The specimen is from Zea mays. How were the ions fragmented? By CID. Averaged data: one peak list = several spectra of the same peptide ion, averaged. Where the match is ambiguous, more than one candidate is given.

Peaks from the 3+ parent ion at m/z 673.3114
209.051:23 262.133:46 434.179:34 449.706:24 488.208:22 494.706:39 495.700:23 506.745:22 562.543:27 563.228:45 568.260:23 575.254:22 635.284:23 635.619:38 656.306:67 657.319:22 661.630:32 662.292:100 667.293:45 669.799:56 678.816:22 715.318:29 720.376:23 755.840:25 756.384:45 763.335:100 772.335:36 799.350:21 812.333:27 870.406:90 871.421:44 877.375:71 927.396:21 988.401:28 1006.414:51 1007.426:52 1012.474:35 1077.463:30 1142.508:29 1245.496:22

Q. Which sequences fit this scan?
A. {"KEEAPTVDAAENTVEGDDK": 0.99}

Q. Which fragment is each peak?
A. 662.292 = y6+; 763.335 = y7+; 870.406 = b8+; 877.375 = y8+; 656.306 = b6+; 669.799 = b13-H2O++; 1007.426 = y9+ iso1; 1006.414 = y9+; 262.133 = y2+; 563.228 = y5+; 667.293 = precursor-H2O+++; 871.421 = b8+ iso1; 494.706 = y9-H2O++; 772.335 = y15-NH3++; 1012.474 = b10+; 434.179 = y4+; 1077.463 = y10+; 988.401 = y9-H2O+; 1245.496 = y12-H2O+; 506.745 = b10++; 657.319 = b6+ iso1; 678.816 = b13++; 927.396 = b18-H2O++